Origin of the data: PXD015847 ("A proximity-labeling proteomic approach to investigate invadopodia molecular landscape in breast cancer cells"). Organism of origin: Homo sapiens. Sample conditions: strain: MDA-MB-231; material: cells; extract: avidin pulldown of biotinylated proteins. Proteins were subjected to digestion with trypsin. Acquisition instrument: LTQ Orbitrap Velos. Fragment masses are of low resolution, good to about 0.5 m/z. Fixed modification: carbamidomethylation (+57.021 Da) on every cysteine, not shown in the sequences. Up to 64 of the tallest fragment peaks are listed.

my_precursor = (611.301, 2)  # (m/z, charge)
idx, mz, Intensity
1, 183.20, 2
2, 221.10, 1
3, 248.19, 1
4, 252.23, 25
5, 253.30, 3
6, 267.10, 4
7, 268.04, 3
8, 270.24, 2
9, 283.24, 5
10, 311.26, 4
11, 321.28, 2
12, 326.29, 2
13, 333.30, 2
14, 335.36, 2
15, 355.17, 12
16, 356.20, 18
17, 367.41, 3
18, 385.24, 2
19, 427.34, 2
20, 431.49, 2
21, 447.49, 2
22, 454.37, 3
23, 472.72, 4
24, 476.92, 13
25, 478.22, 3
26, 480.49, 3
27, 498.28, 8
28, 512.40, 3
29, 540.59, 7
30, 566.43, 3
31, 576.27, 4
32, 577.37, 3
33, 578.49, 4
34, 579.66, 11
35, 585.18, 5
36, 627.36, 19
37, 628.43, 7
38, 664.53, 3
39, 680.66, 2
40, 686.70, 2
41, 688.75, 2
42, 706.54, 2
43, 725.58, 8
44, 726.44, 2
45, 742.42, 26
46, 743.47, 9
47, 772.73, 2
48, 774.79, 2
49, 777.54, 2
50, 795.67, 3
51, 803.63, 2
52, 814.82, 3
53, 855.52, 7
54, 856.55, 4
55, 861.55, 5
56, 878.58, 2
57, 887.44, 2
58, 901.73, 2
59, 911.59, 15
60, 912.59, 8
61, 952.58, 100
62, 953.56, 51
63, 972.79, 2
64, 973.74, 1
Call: (fo)-LKPIDEYCR (confidence 85%)
Modified residues: formylation on the N-terminus
Molecular formula: C53H84N14O17S
Theoretical neutral mass: 1220.5860 Da
Cleavages seen: 6 of 8
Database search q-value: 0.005
Protein match: SH3 and PX domain-containing protein 2A (SH3PXD2A, Q5TCZ1)
Protein positions: 94-102
Taxon: Homo sapiens
What each peak is:
  252.23 b2-H2O
  270.24 b2
  335.36 y2
  367.41 b3
  476.92 y7++
  480.49 b4
  498.28 y3
  578.49 b5-NH3
  627.36 y4
  628.43 y4 13C
  706.54 b6-H2O
  742.42 y5
  743.47 y5 13C
  855.52 y6
  856.55 y6 13C
  952.58 y7
  953.56 y7 13C